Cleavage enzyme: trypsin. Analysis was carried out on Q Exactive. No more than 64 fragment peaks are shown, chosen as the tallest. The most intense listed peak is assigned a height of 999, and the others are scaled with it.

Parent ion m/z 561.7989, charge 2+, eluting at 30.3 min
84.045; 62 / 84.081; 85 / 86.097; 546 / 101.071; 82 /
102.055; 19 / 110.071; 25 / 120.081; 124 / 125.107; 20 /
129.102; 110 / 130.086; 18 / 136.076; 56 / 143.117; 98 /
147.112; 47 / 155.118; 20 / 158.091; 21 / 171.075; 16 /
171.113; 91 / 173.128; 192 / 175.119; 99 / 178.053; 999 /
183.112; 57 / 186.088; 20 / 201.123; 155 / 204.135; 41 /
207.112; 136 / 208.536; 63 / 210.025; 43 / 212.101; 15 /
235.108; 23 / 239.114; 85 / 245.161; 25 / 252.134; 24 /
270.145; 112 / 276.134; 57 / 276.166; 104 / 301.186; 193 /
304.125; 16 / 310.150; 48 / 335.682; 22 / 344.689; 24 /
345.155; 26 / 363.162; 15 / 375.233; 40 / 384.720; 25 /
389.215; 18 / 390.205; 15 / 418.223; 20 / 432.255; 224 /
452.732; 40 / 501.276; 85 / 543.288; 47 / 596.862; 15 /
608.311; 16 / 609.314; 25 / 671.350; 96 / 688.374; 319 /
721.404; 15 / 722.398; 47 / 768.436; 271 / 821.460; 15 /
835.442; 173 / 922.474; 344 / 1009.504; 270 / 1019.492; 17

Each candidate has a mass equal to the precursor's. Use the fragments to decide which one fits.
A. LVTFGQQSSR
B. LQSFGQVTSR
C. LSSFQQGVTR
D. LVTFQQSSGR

Option C. Matched b and y ions by option: 2 for A, 2 for B, 11 for C and 2 for D.

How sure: very high
Fragment assignments: Imm-L/I 86.097, y8 922.474, y6 688.374, y9 1009.504, y4 432.255, a2 173.128, y7 835.442, b2 201.123, internal SF-CO 207.112, Imm-F 120.081, b3-H2O 270.145, y2 276.166, y1 175.119, y6-NH3 671.350, Imm-Q 101.071, Imm-Q-NH3 84.045, b2-H2O 183.112, internal FQ 276.134, y5-NH3 543.288, y3 375.233, y8-H2O^2 452.732, y6^2 344.689, internal SF 235.108, y6-H2O^2 335.682, y1-NH3 158.091, internal QG 186.088, y7^2 418.223